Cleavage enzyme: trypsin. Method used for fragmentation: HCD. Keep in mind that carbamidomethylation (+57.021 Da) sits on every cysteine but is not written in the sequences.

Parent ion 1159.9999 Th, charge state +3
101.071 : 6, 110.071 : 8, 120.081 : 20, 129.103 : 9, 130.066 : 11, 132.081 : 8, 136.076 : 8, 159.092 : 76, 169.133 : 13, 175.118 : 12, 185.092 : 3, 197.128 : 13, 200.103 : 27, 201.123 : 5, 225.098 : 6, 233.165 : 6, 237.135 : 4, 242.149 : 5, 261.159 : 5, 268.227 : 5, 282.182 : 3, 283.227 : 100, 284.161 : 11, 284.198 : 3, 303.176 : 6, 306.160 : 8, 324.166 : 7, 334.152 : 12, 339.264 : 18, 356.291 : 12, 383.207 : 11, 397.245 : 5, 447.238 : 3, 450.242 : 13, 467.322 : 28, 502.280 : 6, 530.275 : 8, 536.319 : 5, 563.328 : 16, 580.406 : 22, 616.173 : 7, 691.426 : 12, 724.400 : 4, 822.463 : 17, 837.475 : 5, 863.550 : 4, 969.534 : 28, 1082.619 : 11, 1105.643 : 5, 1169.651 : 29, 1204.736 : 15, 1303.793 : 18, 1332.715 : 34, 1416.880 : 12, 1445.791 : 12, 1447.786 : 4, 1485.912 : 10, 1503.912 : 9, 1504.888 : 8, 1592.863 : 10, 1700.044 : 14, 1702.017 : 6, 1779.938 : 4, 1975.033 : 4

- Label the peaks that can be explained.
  [(175.118, "y1+"), (303.176, "y2+"), (450.242, "y3+"), (563.328, "y4+"), (691.426, "y5+"), (822.463, "y6+"), (969.534, "y7+"), (1082.619, "y8+"), (1169.651, "y9+"), (1332.715, "y10+"), (1445.791, "y11+"), (1592.863, "y12+"), (1975.033, "y15+"), (268.227, "b1+"), (339.264, "b2+"), (467.322, "b3+"), (580.406, "b4+"), (1105.643, "b9+"), (1204.736, "b10+"), (1303.793, "b11+"), (1416.880, "b12+"), (1503.912, "b13+"), (1700.044, "b15+"), (863.550, "b7-H2O+"), (1485.912, "b13-H2O+"), (169.133, "internal PV-CO"), (185.092, "internal SP"), (197.128, "internal PV"), (200.103, "internal AQ"), (201.123, "internal LS"), (225.098, "internal SH"), (233.165, "internal FI-CO"), (237.135, "internal HV"), (242.149, "internal QL"), (261.159, "internal FI"), (284.161, "internal SPV"), (306.160, "internal WF-CO"), (324.166, "internal SHV"), (334.152, "internal WF"), (383.207, "internal PVW"), (397.245, "internal VLSP"), (447.238, "internal WFI"), (530.275, "internal PVWF"), (101.071, "immonium Q"), (110.071, "immonium H"), (120.081, "immonium F"), (136.076, "immonium Y"), (159.092, "immonium W")]

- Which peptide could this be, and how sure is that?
  #1 [+210.1984]-GAQLSTLSHVVLSPVWFIYSLFMKLFQR (0.85)

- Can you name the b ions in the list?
  b1, b2, b3, b4, b9, b10, b11, b12, b13 and b15.

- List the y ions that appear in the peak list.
  y1, y2, y3, y4, y5, y6, y7, y8, y9, y10, y11, y12 and y15.